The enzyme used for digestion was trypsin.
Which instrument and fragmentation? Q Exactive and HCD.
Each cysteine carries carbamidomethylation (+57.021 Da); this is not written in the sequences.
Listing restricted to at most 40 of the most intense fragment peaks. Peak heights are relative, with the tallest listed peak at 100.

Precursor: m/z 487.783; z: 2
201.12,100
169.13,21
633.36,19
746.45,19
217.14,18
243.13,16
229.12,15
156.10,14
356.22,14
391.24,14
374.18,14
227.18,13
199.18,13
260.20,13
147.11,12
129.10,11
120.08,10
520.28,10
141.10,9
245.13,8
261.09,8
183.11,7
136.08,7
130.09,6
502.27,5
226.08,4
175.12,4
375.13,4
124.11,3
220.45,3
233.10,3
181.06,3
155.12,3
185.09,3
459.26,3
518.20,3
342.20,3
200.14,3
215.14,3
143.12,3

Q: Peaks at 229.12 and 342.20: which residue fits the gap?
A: The match is leucine or isoleucine (L/I): gap 113.08, residue mass 113.08.

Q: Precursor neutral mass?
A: 973.551 Da, from (m/z − 1.00728) × 2.

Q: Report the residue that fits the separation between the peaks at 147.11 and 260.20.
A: The spacing comes out at 113.09. That corresponds to leucine or isoleucine (L/I), residue mass 113.08.

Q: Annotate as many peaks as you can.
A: 129.10 is y1-H2O, 130.09 is y1-NH3, 147.11 is y1, 199.18 is II-CO internal, 201.12 is a2, 215.14 is LE-CO internal, 217.14 is ML-CO internal, 227.18 is II internal, 229.12 is b2, 233.10 is EM-CO internal, 243.13 is LE internal, 245.13 is ML internal, 260.20 is y2, 261.09 is EM internal, 342.20 is b3, 356.22 is ILE internal, 374.18 is LEM internal, 391.24 is y3, 502.27 is y4-H2O, 520.28 is y4, 633.36 is y5, 746.45 is y6

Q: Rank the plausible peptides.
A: DIILEMLK (high)

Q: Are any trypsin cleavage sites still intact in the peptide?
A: No missed sites.

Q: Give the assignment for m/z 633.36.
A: The signal at m/z 633.36 is annotated y5: the last 5 residues (LEMLK), charge 1+.

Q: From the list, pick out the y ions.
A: y1, y2, y3, y4, y5 and y6.